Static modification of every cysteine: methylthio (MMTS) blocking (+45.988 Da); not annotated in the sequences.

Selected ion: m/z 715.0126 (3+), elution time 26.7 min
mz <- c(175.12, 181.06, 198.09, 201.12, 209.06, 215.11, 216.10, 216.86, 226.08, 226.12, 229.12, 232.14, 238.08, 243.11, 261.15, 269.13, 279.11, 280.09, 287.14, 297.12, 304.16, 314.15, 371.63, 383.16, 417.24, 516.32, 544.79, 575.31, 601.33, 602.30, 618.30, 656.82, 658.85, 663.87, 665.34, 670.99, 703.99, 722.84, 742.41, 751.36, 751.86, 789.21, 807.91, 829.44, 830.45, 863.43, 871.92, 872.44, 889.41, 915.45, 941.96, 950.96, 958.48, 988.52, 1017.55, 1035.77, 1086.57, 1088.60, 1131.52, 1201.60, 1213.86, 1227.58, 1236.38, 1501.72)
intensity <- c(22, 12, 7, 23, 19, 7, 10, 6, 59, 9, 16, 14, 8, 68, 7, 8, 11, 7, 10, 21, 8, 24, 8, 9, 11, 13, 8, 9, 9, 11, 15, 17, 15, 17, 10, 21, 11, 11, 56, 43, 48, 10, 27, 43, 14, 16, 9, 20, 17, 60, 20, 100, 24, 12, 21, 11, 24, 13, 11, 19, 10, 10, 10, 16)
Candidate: NQASQLGDQDKESPEVLER (99%)
Backbone bonds with an ion: 15 of 18
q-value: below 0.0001
Species: Diaphorina citri
Precursor neutral mass: 2142.016 Da
Order not fixed by the main ion series: N1-Q2, S4-Q5, P14-E15
Matched peaks:
  950.96 y17++
  243.11 b2
  915.45 y16++
  226.08 b2-NH3
  742.41 y6
  751.86 y13++ 13C
  829.44 y7
  751.36 y13++
  807.91 y14++
  958.48 y8
  314.15 b3
  1086.57 y9
  201.12 internal EV-CO
  175.12 y1
  297.12 b3-NH3
  941.96 y17-H2O++
  1201.60 y10
  656.82 y11-NH3++
  1501.72 y13
  229.12 internal EV
  516.32 y4
  417.24 y3
  722.84 y12++
  216.10 internal SQ
  665.34 y11++
  287.14 y2-NH3
  383.16 b4-H2O
  304.16 y2
  215.11 a2
  198.09 internal SQ-H2O

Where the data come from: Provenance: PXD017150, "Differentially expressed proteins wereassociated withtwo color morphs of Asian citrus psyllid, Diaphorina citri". Sample source (organism): Diaphorina citri. The study compares protein profiles of blue and non-blue (gray and yellow) color morphs of the Asian citrus psyllid, which differ in flight capacity and in how efficiently they transmit the Huanglongbing-associated bacterium. It also asks how infection with that bacterium changes the abundance of immunity-related proteins in each morph. The peptides come from proteins digested with trypsin. Acquisition instrument: Q Exactive.